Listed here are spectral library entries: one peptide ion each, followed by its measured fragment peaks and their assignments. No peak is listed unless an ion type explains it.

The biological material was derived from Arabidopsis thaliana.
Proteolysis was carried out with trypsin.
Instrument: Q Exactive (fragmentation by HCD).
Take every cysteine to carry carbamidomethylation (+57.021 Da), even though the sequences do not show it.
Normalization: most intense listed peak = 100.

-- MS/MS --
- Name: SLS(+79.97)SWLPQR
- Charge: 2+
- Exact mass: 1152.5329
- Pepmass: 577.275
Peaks
173.128 = 58% a2;
175.119 = 12% y1;
201.123 = 23% b2;
270.145 = 8% b3-H3PO4;
303.178 = 3% y2;
357.177 = 10% b4-H3PO4;
368.122 = 4% b3;
383.204 = 4% y3-NH3;
400.230 = 100% y3;
428.227 = 24% y7-H3PO4 2+;
484.770 = 5% y8-H3PO4 2+;
513.314 = 40% y4;
525.245 = 9% y8-NH3 2+;
528.285 = 37% p-H3PO4 2+;
543.257 = 8% b5-H3PO4;
623.221 = 5% b5-H2O;
656.338 = 13% b6-H3PO4;
699.394 = 24% y5;
786.425 = 19% y6;
855.447 = 28% y7-H3PO4;
953.424 = 21% y7
P(correct): 99%

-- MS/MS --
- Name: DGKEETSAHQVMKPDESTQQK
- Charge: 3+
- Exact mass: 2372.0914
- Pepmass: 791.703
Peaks
186.124 = 18% GK internal;
275.171 = 18% y2;
283.140 = 18% b3-H2O;
301.150 = 19% b3;
412.181 = 13% b4-H2O;
430.193 = 23% b4;
466.719 = 17% y8 2+;
478.207 = 16% b9 2+;
542.238 = 46% b10 2+;
559.235 = 23% b5;
591.772 = 25% b11 2+;
721.342 = 35% b13 2+;
734.355 = 16% y19 3+;
734.690 = 24% y19 3+ 13C;
753.363 = 50% y20 3+;
785.699 = 41% p-H2O 3+;
786.034 = 69% p-NH3 3+;
857.415 = 20% y15 2+;
907.941 = 27% y16 2+;
932.435 = 100% y8;
955.405 = 25% b9;
963.946 = 16% y17-NH3 2+;
972.460 = 53% y17 2+;
1036.982 = 61% y18 2+;
1037.482 = 87% y18 2+ 13C;
1060.526 = 22% y9;
1182.544 = 20% b11;
1191.576 = 29% y10;
1290.645 = 17% y11
P(correct): 99%

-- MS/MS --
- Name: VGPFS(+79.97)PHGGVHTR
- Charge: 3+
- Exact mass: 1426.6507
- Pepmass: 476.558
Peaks
155.081 = 5% GP internal;
157.097 = 19% b2;
175.119 = 5% y1;
382.201 = 8% y7 2+;
412.127 = 5% PFS(+79.97) internal;
413.225 = 5% y3;
421.722 = 5% y8-H2O 2+;
424.527 = 100% y11 3+;
430.728 = 19% y8 2+;
443.535 = 19% y12 3+;
465.239 = 25% y9-H3PO4 2+;
514.227 = 9% y9 2+;
538.773 = 35% y10-H3PO4 2+;
569.316 = 4% y5;
587.299 = 23% y11-H3PO4 2+;
587.757 = 4% y10 2+;
615.810 = 75% y12-H3PO4 2+;
626.337 = 18% y6;
636.287 = 28% y11 2+;
655.793 = 6% y12-H2O 2+;
664.798 = 54% y12 2+;
763.396 = 5% y7;
860.448 = 9% y8;
929.464 = 3% y9-H3PO4
P(correct): 99%

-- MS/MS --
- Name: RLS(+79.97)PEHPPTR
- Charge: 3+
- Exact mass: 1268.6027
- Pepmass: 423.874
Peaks
175.119 = 6% y1;
187.113 = 2% y3 2+;
235.640 = 86% y4 2+;
267.109 = 2% EH internal;
270.192 = 9% b2;
304.169 = 18% y5 2+;
339.214 = 28% b3-H3PO4;
351.687 = 15% b6-H3PO4 2+;
364.161 = 3% PEH internal;
373.219 = 32% y3;
391.216 = 69% p-H3PO4 3+;
400.676 = 26% b6 2+;
417.216 = 16% y7 2+;
417.870 = 6% p-H2O 3+;
436.267 = 2% b4-H3PO4;
451.727 = 2% y8-H3PO4 2+;
453.244 = 4% y4-NH3;
470.272 = 100% y4;
565.309 = 24% b5-H3PO4;
607.331 = 7% y5;
635.289 = 4% a5;
663.286 = 24% b5;
702.367 = 15% b6-H3PO4;
772.350 = 4% a6;
800.344 = 15% b6
P(correct): 99%